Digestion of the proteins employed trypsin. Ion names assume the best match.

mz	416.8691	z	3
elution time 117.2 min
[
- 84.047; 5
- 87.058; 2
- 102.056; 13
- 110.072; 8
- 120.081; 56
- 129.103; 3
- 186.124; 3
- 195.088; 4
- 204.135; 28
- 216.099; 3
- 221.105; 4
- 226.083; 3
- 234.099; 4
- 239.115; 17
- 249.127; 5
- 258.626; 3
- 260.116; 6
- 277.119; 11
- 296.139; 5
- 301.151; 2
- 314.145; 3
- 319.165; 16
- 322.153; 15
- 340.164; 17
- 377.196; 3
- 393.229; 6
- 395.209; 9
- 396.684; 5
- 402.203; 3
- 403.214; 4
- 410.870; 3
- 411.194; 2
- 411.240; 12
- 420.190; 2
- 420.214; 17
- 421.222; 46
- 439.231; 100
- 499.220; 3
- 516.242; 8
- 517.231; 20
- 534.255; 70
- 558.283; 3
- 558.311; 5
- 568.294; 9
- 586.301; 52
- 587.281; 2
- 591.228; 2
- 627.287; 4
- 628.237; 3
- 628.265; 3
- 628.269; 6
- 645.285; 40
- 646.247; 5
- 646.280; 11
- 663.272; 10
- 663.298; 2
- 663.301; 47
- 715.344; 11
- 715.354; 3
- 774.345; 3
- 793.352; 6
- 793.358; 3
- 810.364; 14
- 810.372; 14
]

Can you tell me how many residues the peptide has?
11 residues.

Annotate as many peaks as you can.
204.135 y(2) +GK, 319.165 y(3) +D, 420.214 y(4) +T, 534.255 y(5) +N, 663.298 y(6) +E, 810.364 y(7) +F, 239.115 b(2) +HT, 340.164 b(3) +T, 439.231 b(4) +V, 586.301 b(5) +F, 715.344 b(6) +E, 129.103 y(1)-H2O, 186.124 y(2)-H2O, 301.151 y(3)-H2O, 402.203 y(4)-H2O, 516.242 y(5)-H2O, 517.231 y(5)-NH3, 258.626 y(5)-H2O²⁺, 645.285 y(6)-H2O, 646.280 y(6)-NH3, 396.684 y(7)-H2O²⁺, 221.105 b(2)-H2O, 322.153 b(3)-H2O, 421.222 b(4)-H2O, 568.294 b(5)-H2O, 411.240 a(4), 558.311 a(5), 410.870 precursor-H2O³⁺, 411.194 precursor-NH3³⁺, 216.099 int. NT, 249.127 int. FE-CO, 277.119 int. FE, 84.047 E-H2O immonium, 87.058 N immonium, 102.056 E immonium, 110.072 H immonium, 120.081 F immonium

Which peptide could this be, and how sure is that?
HTTVFENTDGK (confident)

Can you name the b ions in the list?
b2, b3, b4, b5 and b6.